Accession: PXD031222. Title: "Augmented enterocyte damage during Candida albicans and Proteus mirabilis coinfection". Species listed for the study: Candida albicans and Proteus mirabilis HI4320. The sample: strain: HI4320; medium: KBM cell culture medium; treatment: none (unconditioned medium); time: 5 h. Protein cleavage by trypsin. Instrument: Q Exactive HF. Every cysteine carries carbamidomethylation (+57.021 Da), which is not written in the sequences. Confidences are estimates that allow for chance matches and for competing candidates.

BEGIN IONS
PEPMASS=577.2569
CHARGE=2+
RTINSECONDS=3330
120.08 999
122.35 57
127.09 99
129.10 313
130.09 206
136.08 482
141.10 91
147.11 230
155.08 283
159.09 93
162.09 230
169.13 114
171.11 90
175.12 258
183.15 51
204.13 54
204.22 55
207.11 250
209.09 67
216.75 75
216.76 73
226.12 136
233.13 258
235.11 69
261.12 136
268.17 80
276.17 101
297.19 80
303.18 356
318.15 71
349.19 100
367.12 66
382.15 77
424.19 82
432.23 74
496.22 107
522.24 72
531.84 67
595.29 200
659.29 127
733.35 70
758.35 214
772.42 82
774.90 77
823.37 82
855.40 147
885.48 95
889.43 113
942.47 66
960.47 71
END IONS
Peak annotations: 147.11: y1 +K, 349.19: y3 +AM, 496.22: y4 +M[+15.9949], 659.29: y5 +Y, 235.11: b2 +FS, 129.10: y1-H2O, 130.09: y1-NH3, 261.12: y2-NH3, 432.23: y4-CH4SO, 595.29: y5-CH4SO, 758.35: y6-CH4SO, 855.40: y7-CH4SO, 207.11: a2, 382.15: internal YM[+15.9949]A, 424.19: internal PYY, 120.08: immonium F, 136.08: immonium Y
Best match: FSPYYM[+15.9949]AMK [highly likely, 95%]; alternatively FSPYYMAM[+15.9949]K [less likely, 5%]
The fragments leave the site open.
PTMs: oxidation on M6
Mass error: +0.7 ppm
Cleavages seen: 5 of 8
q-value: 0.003
Species: Proteus mirabilis
Stretches of unproven order: F1-S2, P3-Y4, A7-M8